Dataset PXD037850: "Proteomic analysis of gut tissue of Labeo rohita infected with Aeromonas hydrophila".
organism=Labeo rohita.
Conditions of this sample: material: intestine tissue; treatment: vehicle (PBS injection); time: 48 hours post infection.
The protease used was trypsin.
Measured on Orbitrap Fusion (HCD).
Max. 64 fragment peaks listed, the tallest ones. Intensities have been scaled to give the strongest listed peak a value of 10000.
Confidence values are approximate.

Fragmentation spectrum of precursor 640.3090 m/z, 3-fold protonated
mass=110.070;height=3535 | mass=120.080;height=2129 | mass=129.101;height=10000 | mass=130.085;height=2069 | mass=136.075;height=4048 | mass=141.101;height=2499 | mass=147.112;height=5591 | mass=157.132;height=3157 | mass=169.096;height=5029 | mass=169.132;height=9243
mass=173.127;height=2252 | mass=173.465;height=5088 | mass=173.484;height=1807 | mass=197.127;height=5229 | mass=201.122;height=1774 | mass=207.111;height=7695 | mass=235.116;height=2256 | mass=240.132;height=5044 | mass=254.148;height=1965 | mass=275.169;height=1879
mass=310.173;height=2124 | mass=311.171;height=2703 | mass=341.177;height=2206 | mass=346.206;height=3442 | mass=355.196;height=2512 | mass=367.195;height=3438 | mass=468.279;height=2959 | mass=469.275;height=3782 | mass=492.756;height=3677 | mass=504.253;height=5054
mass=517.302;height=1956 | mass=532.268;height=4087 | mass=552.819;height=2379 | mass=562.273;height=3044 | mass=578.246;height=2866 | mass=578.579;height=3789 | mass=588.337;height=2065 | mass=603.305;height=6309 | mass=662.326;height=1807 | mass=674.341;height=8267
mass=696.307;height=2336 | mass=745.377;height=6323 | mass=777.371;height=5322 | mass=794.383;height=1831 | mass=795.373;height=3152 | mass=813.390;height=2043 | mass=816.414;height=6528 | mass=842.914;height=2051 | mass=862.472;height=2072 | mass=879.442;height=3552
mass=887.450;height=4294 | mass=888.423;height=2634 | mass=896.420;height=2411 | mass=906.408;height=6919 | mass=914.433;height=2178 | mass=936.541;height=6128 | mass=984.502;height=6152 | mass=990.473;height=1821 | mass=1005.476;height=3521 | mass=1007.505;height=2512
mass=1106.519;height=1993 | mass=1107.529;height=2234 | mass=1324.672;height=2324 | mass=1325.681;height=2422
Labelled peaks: 147.112 = y1 +K, 310.173 = y2 +Y, 367.195 = y3 +G, 504.253 = y4 +H, 777.371 = y6 +C[Carbamidomethyl]I, 906.408 = y7 +E, 1005.476 = y8 +V, 1106.519 = y9 +T, 603.305 = y10++ +V, 794.383 = y14++, 842.914 = y15++ +P, 562.273 = y15+++, 235.116 = b4++, 813.390 = b8, 914.433 = b9 +T, 129.101 = y1-H2O, 130.085 = y1-NH3, 696.307 = b7-H2O, 795.373 = b8-H2O, 896.420 = b9-H2O, 207.111 = a2, 110.070 = imm. H, 120.080 = imm. F, 136.075 = imm. Y, 1107.529 = y9 13C
Possible sequences:
1. SFPHGSTVTVEC[Carbamidomethyl]IHGYK 0.99
Mods: carbamidomethylation on C12
Precursor mass error: +0.4 ppm
Explained intensity: 40%
Source protein: Membrane cofactor-like isoform X1 (ROHU_020367, A0A498N5G2)
Residues: 251-267
Measured neutral mass: 1917.905 Da